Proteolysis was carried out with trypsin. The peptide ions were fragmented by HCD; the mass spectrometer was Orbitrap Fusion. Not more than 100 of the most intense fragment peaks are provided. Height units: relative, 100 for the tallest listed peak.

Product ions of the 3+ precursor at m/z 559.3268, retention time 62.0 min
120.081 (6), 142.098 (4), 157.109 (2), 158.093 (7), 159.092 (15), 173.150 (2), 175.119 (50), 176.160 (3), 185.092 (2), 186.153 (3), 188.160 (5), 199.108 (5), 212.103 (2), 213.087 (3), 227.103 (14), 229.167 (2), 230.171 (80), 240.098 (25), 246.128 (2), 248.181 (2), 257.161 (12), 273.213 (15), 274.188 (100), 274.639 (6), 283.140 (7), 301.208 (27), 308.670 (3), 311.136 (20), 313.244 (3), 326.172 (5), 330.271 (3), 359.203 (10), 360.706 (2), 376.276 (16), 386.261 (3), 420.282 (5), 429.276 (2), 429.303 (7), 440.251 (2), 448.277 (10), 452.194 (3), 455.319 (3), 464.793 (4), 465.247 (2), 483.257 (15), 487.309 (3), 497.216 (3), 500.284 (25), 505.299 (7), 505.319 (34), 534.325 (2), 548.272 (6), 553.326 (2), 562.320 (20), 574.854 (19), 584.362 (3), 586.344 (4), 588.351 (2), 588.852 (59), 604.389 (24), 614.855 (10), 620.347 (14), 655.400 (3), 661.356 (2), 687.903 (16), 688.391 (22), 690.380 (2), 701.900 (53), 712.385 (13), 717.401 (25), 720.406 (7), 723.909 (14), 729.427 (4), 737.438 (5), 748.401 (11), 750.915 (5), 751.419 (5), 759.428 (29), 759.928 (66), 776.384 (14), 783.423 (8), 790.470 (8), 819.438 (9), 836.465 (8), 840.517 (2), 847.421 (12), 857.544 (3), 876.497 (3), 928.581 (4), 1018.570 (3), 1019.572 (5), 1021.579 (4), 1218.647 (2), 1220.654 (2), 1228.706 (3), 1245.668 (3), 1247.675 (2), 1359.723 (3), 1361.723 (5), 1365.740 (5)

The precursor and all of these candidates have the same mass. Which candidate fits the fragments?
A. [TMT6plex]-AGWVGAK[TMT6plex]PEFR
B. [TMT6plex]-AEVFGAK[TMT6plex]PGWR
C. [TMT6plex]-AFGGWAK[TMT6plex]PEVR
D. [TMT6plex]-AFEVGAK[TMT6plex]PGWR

C = [TMT6plex]-AFGGWAK[TMT6plex]PEVR. Matched b and y ions: 5 for A, 4 for B, 19 for C and 7 for D.

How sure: almost certain, 99%
Marked peaks:
- y2, 274.188
- cleaved tag, 230.171
- b7++, 588.852
- b9++, 701.900
- y1, 175.119
- b1, 301.208
- y4, 500.284
- y10++, 688.391
- b4, 562.320
- imm. W, 159.092
- a1, 273.213
- y4-NH3, 483.257
- int(PE), 227.103
- y2-NH3, 257.161
- b5, 748.401
- y9++, 614.855
- b2, 448.277
- b6, 819.438
- int(AK[TMT6plex]), 429.303
- b3, 505.299
- a5, 720.406
- y1-NH3, 158.093
- imm. F, 120.081
- int(PEV), 326.172
- int(PE-CO), 199.108
- a2, 420.282
- y6, 928.581
- y6++, 464.793
- y8++, 586.344
- int(K[TMT6plex]P), 455.319
- y5, 857.544
- int(AK[TMT6plex]PE), 655.400
- int(K[TMT6plex]PE), 584.362
- y9, 1228.706
- prec-H2O+++, 553.326
- y5++, 429.276
- y5-NH3, 840.517
- a4, 534.325
- y1-H2O, 157.109
Probably co-isolated: [TMT6plex]-M[Oxidation]NGLDAIPDEK[TMT6plex] (3+), giving y1 376.276, y2 505.319, b3 548.272, y3 620.347, b4 661.356, y4 717.401, b5 776.384, b6 847.421